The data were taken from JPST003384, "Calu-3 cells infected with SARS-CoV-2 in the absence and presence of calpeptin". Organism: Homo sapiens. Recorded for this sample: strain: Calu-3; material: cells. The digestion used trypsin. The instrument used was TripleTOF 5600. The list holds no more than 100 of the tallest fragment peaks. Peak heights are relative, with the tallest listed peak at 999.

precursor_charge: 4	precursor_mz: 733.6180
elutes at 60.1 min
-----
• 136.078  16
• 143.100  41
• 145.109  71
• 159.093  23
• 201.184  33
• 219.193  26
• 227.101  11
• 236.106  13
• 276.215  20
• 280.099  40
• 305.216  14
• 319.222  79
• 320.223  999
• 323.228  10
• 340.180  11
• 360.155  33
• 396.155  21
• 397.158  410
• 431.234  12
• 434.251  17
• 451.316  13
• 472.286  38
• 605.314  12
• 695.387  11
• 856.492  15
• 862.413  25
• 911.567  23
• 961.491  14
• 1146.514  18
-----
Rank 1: (itraq8)-EGNQEVPFDVPELWYEDEK(itraq8)
Posterior probability: 90%
Modified residues: an iTRAQ 8-plex tag on the N-terminus and an iTRAQ 8-plex tag on K19 | Chemical formula: C119[13C]14H195N29[15N]2O43 | Monoisotopic mass: 2930.4435 Da | Precursor error: -0.2 ppm | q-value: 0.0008 | Species: Homo sapiens | Measured neutral mass: 2930.443 Da | Order taken from the database: G2-N3, Q4-E5, P7-E16, D17-E18
Peak identities: 862.413 [b5] | 159.093 [imm W] | 434.251 [b1] | 136.078 [imm Y] | 961.491 [b6] | 451.316 [y1] | 605.314 [b3] | 695.387 [y3]